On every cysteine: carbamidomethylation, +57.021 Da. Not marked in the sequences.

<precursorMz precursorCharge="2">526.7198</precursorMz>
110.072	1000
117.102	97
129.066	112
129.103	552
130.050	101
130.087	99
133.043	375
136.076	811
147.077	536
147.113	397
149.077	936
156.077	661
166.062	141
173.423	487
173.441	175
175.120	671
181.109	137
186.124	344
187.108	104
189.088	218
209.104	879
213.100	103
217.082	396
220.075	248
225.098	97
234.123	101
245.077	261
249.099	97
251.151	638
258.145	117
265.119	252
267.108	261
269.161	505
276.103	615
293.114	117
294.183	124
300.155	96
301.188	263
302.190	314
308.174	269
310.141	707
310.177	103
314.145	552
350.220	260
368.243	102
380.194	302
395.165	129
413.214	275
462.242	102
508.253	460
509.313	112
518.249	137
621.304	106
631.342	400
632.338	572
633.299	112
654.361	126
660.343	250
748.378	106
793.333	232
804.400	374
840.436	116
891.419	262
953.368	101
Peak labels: immonium H = 110.072, y1-18 = 129.103, y1-17 = 130.087, immonium C(cam) = 133.043, immonium Y = 136.076, y1 = 147.113, y2-18 = 258.145, y3 = 413.214, y5 = 633.299, y6 = 793.333, y7 = 953.368
Best candidate: VCCGYHEK
Posterior probability: 0.98
Modifications: only the fixed ones
Calculated monoisotopic mass: 1051.4215 Da
Error: +3.3 ppm
Matched intensity: 21%
Cleavages seen: 5 of 7
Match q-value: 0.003

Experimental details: This one is from Arabidopsis thaliana. The sample: strain: T87 cell line; material: cultured cells; genotype: stably expressing 3xFLAG-10xHis-NRPE1 and GFP; extract: anti-FLAG affinity purified Pol V complex; medium: JPL3 medium. The protease here was trypsin. These are HCD spectra acquired on Q Exactive.